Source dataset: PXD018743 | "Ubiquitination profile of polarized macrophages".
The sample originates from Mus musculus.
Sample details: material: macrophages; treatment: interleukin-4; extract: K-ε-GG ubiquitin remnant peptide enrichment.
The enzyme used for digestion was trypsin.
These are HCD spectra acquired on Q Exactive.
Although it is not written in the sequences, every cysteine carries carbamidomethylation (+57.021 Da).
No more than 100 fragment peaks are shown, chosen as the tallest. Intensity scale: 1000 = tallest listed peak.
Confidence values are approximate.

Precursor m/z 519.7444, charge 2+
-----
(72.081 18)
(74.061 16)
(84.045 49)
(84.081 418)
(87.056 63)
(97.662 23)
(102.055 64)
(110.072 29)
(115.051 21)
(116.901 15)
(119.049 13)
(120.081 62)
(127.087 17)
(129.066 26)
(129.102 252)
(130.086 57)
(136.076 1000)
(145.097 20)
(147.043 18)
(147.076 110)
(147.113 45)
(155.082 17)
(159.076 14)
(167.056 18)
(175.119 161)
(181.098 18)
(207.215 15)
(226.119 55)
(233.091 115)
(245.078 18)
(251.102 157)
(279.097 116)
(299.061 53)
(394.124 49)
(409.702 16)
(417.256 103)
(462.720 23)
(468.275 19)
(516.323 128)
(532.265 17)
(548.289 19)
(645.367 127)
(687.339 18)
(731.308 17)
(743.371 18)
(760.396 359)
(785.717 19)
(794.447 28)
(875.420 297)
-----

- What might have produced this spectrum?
    YDDEVK(+114.04)R	firm, 99%

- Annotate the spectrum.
  * 72.081 = Imm-V
* 84.045 = Imm-E-H2O
* 102.055 = Imm-E
* 136.076 = Imm-Y
* 175.119 = y1
* 245.078 = int(DE)
* 251.102 = a2
* 279.097 = b2
* 394.124 = b3
* 417.256 = y2
* 516.323 = y3
* 645.367 = y4
* 743.371 = y5-NH3
* 760.396 = y5
* 875.420 = y6

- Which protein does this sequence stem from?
  NADH dehydrogenase [ubiquinone] iron-sulfur protein 3, mitochondrial (Ndufs3, Q9DCT2), residues 211 to 217.

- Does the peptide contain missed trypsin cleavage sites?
  No missed cleavages.